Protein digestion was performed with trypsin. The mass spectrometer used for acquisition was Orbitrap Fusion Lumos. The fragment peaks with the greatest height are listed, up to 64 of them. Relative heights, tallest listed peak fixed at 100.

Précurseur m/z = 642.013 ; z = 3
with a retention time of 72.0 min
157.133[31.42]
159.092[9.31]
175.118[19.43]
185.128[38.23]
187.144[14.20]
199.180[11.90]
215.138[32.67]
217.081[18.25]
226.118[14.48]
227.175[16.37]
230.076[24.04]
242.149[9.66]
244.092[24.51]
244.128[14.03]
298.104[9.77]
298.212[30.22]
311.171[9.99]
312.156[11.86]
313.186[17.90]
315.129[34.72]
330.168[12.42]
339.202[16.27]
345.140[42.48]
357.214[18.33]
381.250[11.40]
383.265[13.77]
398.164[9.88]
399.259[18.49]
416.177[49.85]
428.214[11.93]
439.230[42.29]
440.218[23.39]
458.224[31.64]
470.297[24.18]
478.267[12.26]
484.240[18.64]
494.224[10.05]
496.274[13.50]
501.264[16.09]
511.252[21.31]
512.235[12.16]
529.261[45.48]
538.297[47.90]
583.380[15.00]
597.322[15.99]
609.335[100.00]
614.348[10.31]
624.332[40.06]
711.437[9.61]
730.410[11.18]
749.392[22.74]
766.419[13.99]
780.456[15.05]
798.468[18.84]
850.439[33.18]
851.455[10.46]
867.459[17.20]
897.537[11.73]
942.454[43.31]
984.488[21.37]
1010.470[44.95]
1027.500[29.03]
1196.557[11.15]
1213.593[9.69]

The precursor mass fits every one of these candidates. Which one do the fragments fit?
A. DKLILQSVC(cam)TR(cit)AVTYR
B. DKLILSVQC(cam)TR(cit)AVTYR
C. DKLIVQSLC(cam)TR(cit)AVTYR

Result: A, DKLILQSVC(cam)TR(cit)AVTYR. b and y ions matched to peaks: 15 for A, 12 for B and 11 for C.

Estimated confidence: 90%
Peaks accounted for:
175.118  y1
226.118  b2-H2O
244.128  b2
339.202  b3-H2O
357.214  b3
439.230  y3
470.297  b4
538.297  y4
583.380  b5
609.335  y5
711.437  b6
749.392  y6-NH3
766.419  y6
780.456  b7-H2O
798.468  b7
850.439  y7-NH3
867.459  y7
897.537  b8
1010.470  y8-NH3
1027.500  y8
1196.557  y10-NH3
1213.593  y10